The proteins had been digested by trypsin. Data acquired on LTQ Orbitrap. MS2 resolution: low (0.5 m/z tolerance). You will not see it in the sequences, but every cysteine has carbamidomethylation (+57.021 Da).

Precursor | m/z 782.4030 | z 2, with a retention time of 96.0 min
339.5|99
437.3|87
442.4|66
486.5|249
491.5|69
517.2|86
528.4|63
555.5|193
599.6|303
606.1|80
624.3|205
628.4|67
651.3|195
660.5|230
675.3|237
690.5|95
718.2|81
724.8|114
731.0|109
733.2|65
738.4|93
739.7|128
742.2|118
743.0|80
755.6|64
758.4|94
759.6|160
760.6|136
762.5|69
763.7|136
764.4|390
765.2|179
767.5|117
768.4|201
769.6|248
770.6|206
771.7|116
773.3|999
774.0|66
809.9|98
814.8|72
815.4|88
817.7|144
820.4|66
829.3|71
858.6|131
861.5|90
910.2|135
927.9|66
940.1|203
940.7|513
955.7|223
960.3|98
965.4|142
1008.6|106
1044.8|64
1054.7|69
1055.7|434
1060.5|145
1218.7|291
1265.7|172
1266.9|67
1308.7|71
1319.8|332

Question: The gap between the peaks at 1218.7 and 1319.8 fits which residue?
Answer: The spacing comes out at 101.1. That corresponds to threonine (T), residue mass 101.0.

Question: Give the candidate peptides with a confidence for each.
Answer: MLTYDPMLLFTGR(+6)
P(correct): 99%

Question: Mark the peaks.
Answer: 339.5: y3, 486.5: y4, 491.5: b4-H2O, 528.4: y9++, 599.6: y5, 624.3: b5, 660.5: y11++, 773.3: prec-H2O++, 940.7: y8, 965.4: b8, 1055.7: y9, 1218.7: y10, 1308.7: b11-H2O, 1319.8: y11

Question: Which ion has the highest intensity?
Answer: The peak at m/z 773.3 is prec-H2O++: the whole peptide after loss of water.

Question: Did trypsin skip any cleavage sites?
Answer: The peptide contains none.

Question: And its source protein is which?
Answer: All-trans-retinol dehydrogenase [NAD(+)] ADH7 (Adh7, Q64437), residues 300 to 312.

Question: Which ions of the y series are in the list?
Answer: y3, y4, y5, y8, y9, y10 and y11.